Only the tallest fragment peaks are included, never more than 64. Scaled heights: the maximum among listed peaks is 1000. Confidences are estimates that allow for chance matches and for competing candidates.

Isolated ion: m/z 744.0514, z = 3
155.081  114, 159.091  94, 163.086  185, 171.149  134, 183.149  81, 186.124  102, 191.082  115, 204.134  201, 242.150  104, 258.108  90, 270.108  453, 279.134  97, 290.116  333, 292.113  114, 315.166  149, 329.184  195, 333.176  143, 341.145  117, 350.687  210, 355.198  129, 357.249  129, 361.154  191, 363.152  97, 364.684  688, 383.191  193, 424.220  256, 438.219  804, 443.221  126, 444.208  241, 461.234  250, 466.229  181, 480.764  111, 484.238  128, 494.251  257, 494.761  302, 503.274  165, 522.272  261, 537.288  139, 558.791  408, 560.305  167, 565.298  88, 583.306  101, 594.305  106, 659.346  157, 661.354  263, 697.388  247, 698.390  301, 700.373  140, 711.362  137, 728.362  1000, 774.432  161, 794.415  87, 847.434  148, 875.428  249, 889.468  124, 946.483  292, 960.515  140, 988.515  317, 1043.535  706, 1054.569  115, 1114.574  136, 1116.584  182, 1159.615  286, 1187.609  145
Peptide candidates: {"(carb)-FFRPHFLQAPGDLTVQEGK": "secure"}
Modified residues: carbamylation on the N-terminus; Precursor mass error: -0.3 ppm; Bond coverage: 15 of 18; Protein: Palladin (PALLD, Q8WX93); Protein positions: 1132-1150; Organism: Homo sapiens; Order not fixed by the main ion series: F2-R3, P4-H5, G18-K19
Matched peaks: 204.134 -> y2; 333.176 -> y3; 461.234 -> y4; 560.305 -> y5; 661.354 -> y6; 774.432 -> y7; 889.468 -> y8; 946.483 -> y9; 1043.535 -> y10; 522.272 -> y10^2+; 1114.574 -> y11; 191.082 -> b1; 494.251 -> b3; 728.362 -> b5; 364.684 -> b5^2+; 875.428 -> b6; 438.219 -> b6^2+; 988.515 -> b7; 494.761 -> b7^2+; 1116.584 -> b8; 558.791 -> b8^2+; 1187.609 -> b9; 594.305 -> b9^2+; 186.124 -> y2-H2O; 315.166 -> y3-H2O; 443.221 -> y4-H2O; 444.208 -> y4-NH3; 163.086 -> a1; 847.434 -> a6; 960.515 -> a7; 1159.615 -> a9; 155.081 -> int. PG; 242.150 -> int. LQ; 258.108 -> int. QE; 270.108 -> int. PGD; 329.184 -> int. TVQ; 341.145 -> int. APGD; 383.191 -> int. PGDL; 484.238 -> int. PGDLT; 583.306 -> int. PGDLTV

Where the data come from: The sample was obtained from Homo sapiens. Recorded for this sample: material: lung tissue; clinical group: lung squamous cell carcinoma tumor; method: label-free LC-MS/MS, Q Exactive, basic reversed-phase fractionation; fraction: bRPLC fraction 03. The digesting enzyme was trypsin. Fragmentation | HCD.